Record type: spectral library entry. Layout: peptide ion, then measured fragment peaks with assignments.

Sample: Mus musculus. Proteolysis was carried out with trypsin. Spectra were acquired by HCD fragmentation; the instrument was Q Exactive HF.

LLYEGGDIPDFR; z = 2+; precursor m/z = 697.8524
120.081	58	imm(F)
129.102	10	?
136.076	73	imm(Y)
141.102	5	?
169.097	8	?
175.119	16	y1
183.149	7	?
187.072	8	internal EG
199.181	66	a2
201.123	5	?
219.149	51	?
227.175	45	b2
247.144	20	?
249.160	10	internal LY-28
261.160	6	?
265.118	27	internal YE-28
277.155	5	internal LY
286.140	6	internal GDI
287.212	8	?
293.113	19	internal YE
300.156	10	?
315.207	7	?
322.187	100	y2
350.172	7	?
390.240	5	b3
409.219	16	?
424.717	6	?
433.204	7	?
517.236	6	y4-17
524.246	8	?
534.267	29	y4
638.288	6	?
647.351	41	y5
819.405	8	y7
848.426	58	?
876.421	50	y8
1005.464	24	y9
1018.535	9	?
1147.576	11	?
1168.526	18	y10
Confidence: 99%

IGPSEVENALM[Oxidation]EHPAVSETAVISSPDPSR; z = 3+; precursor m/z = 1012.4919
120.081	6	?
127.086	9	internal GP-28
129.102	12	?
136.076	16	?
138.055	10	?
143.118	6	a2
155.081	9	internal GP
157.097	12	internal PS-28
167.082	12	internal PS-18
169.097	6	internal PA
175.119	12	y1
185.092	12	internal PS
204.087	6	?
224.103	10	internal GPS-18
242.113	8	internal GPS
268.166	5	b3
296.125	13	internal PSE-18
314.134	16	internal PSE
335.135	6	?
353.145	11	?
359.204	100	y3
371.155	9	internal GPSE
413.206	7	internal PSEV
448.218	6	?
452.212	6	?
466.231	9	b5-18
571.282	10	y5
658.315	10	y6
745.346	27	y7
858.433	22	y8
866.433	5	y17-18^2
957.500	14	y9
1028.534	7	y10
1129.583	7	y11
1162.560	6	y22^2
1227.578	9	?
1276.616	7	y24^2
1345.656	9	y13
1346.637	8	?
1612.813	27	y16
Confidence: 99%

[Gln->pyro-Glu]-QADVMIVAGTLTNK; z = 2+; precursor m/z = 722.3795
120.081	28	?
129.102	21	y1-18
130.087	5	y1-17
136.076	17	?
143.118	5	internal VA-28
147.113	7	y1
157.134	4	?
159.091	5	?
171.113	5	internal VA
173.129	6	?
175.119	6	?
185.165	6	internal IV-28
187.108	8	?
187.144	4	internal TL-28
201.124	7	?
213.160	5	internal IV
215.139	4	internal TL
217.135	20	?
226.119	4	?
242.150	10	?
245.129	13	?
261.156	12	y2
298.103	8	b3
325.186	4	?
359.171	6	?
362.204	18	y3
369.177	62	a4
378.165	10	?
397.172	100	b4
475.288	7	y4
528.213	31	b5
576.338	4	y5
633.357	19	y6
641.296	9	b6
686.387	4	y7-18
704.394	23	y7
706.336	5	?
803.462	31	y8
916.547	13	y9
1047.593	6	y10
Confidence: 99%